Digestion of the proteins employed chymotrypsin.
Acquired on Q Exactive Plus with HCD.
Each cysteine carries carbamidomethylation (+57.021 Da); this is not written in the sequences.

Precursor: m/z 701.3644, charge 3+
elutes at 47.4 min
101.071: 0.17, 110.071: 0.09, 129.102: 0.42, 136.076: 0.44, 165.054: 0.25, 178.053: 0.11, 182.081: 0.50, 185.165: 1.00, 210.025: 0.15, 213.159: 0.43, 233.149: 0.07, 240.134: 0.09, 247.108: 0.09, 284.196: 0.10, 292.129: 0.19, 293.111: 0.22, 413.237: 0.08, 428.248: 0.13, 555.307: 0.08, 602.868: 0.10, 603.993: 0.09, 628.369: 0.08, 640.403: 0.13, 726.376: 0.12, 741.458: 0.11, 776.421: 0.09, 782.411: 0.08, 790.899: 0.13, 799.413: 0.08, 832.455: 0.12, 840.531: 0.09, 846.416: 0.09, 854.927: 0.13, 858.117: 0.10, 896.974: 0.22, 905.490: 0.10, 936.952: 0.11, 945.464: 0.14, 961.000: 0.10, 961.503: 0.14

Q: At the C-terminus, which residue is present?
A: Tyrosine, Y.

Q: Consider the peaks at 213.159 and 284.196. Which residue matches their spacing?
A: For a gap of 71.037, the match is alanine (A), with residue mass 71.037.

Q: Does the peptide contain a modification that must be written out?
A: No, none to report.

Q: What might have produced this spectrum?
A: LVAEKVTVITKHNDDEQY, 99%

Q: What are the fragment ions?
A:
ion	m/z
Q immonium	101.071
H immonium	110.071
Y immonium	136.076
y1	182.081
a2	185.165
b2	213.159
b3	284.196
y2-H2O	292.129
y2-NH3	293.111
b4	413.237
VAEK internal	428.248
b6	640.403
b7	741.458
b15^2+	832.455
b16^2+	896.974
y16-NH3^2+	936.952
y16^2+	945.464
b17^2+	961.000
b17^2+ isotope	961.503